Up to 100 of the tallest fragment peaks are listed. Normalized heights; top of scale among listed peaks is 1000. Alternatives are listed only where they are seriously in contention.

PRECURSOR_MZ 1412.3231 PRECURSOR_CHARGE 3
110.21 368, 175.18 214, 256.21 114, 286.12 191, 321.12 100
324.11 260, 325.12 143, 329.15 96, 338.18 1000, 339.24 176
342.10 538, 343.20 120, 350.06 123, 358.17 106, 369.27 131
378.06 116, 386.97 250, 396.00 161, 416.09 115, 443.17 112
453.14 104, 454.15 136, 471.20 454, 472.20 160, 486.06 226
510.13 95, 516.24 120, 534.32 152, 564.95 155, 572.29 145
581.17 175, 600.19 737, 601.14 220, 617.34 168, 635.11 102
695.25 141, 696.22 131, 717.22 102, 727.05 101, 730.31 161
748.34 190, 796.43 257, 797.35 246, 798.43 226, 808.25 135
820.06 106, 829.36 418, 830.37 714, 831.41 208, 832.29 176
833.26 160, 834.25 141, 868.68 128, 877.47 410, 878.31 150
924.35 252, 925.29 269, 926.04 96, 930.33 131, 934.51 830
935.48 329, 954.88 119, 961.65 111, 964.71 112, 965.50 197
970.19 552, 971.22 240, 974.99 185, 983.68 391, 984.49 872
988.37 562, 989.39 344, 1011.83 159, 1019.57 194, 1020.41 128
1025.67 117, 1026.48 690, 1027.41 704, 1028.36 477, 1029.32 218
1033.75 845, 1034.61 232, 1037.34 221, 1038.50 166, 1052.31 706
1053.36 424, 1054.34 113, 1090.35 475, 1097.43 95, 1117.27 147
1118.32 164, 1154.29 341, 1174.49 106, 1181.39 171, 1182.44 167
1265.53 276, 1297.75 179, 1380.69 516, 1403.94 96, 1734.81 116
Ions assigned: 175.18: y1, 338.18: y2, 453.14: y3, 510.13: y4, 581.17: y5, 695.25: y6, 1052.31: y9, 1181.39: y10, 342.10: b3, 471.20: b4, 600.19: b5, 924.35: b8, 1037.34: b9, 1174.49: b10, 820.06: b14^2, 877.47: b15^2, 934.51: b17^2, 1033.75: b19^2, 1090.35: b20^2, 1154.29: b21^2, 321.12: y2-NH3, 324.11: b3-H2O, 443.17: a4, 727.05: b12^2 or b20^3, 808.25: b7-NH3 or y7, 110.21: H immonium, 472.20: b4 M+1, 601.14: b5 M+1, 1038.50: b9 M+1, 1053.36: y9 M+1
Candidates: {"GFHEEPQVLHYDADDGGVVLQPGMTFTIEPM[Oxidation]LNAGDYR": "firm, 98%"}
Mods: oxidation on M31
Chemical formula: C187H276N48O61S2
Monoisotopic mass: 4233.9412 Da
Matched intensity: 39%
Bond coverage: 20 of 37
Measured neutral mass: 4233.947 Da
Order not shown by the fragments: G1-H3, P6-V8, Y11-D14, P22-I28, P30-L32

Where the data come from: Sample: Salmonella phage SPN3US. Conditions of this sample: material: cells; medium: M9CA medium with glucose. Peptides were generated by digestion with trypsin. The instrument used was Orbitrap Fusion Lumos. Expect fragment mass errors of up to 0.5 m/z.